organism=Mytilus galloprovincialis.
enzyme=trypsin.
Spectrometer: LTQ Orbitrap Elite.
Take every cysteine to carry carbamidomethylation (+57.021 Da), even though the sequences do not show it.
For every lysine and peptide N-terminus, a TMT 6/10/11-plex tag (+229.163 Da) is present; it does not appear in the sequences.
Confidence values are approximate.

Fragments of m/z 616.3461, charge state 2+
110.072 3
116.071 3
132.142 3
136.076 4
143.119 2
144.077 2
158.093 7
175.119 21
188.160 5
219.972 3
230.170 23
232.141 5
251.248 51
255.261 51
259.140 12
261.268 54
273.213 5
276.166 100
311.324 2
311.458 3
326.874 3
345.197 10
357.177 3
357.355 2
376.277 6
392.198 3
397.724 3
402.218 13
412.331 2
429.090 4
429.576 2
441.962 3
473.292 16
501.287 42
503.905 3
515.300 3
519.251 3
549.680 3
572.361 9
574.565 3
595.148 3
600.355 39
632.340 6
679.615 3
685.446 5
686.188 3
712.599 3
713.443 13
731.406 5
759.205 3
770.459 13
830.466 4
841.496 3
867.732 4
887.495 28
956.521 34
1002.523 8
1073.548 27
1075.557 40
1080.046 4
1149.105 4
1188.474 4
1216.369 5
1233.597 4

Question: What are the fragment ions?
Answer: 175.119 is y1, 276.166 is y2, 519.251 is y5, 632.340 is y6, 731.406 is y7, 830.466 is y8, 887.495 is y9, 345.197 is b1, 402.218 is b2, 501.287 is b3, 600.355 is b4, 713.443 is b5, 770.459 is b6, 841.496 is b7, 956.521 is b8, 158.093 is y1-NH3, 259.140 is y2-NH3, 473.292 is a3, 572.361 is a4, 685.446 is a5, 357.177 is int. LGAD, 230.170 is tag ion

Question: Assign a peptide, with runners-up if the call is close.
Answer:
1. DGVVLGADTR 99%

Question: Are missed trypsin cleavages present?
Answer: Zero.